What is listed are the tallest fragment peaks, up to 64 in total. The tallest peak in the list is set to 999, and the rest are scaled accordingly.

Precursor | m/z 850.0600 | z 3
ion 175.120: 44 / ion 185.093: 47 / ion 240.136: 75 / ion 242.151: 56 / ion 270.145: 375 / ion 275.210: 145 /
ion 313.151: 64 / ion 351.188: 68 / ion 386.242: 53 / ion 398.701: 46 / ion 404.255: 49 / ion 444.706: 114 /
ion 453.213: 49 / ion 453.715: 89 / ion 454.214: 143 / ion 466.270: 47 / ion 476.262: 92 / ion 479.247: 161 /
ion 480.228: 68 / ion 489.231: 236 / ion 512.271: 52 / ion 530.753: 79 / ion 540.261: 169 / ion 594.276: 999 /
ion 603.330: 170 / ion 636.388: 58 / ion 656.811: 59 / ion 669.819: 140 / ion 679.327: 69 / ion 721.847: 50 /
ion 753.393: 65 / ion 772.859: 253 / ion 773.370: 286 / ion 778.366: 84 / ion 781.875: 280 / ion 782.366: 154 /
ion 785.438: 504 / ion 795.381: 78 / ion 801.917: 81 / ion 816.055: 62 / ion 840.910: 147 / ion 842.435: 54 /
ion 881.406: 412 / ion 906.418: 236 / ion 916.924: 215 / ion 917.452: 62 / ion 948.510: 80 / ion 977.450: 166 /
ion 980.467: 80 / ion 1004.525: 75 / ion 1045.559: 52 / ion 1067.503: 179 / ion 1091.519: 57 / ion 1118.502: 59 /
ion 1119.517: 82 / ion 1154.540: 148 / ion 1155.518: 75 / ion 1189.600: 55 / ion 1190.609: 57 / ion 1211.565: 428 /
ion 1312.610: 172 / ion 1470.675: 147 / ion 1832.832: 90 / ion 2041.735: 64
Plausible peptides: {"RGHQDPSQATGTTGSSVSC[+57.0215]TEEKK": "99%"}
Modified residues: carbamidomethylation on C19 | Elemental formula: C100H166N34O42S | Monoisotopic mass: 2547.1620 Da | Precursor mass error: -1.5 ppm | Matched intensity: 49% | Source protein: Protein FAM210B, mitochondrial (FAM210B, Q96KR6) | Protein positions: 59-82 | Observed mass: 2547.158 Da | Order not fixed by the main ion series: R1-H3, P6-S7, G11-T12, S18-E21
Annotated peaks:
PS internal	185.09
y2	275.21
PSQ internal	313.15
b3	351.19
y3-H2O	386.24
y3	404.26
b8-H2O^2	444.71
b8^2	453.72
b4	479.25
b9-H2O^2	480.23
b9^2	489.23
b10-H2O^2	530.75
b5	594.28
y12^2	656.81
b7	778.37
y7	881.41
b8	906.42
b9	977.45
y8	980.47
y9	1067.50
b11-NH3	1118.50
y10	1154.54
y11	1211.57
y12	1312.61
y14	1470.68

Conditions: The sample was sourced from Homo sapiens. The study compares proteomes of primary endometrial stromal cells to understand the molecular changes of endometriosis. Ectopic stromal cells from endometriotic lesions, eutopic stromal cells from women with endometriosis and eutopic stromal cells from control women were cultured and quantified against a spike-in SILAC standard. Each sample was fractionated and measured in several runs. Experimental condition: material: eutopic endometrial stromal cells; clinical group: control (no endometriosis); method: SILAC spike-in standard, Q Exactive LC-MS/MS. The fragmentation method was HCD.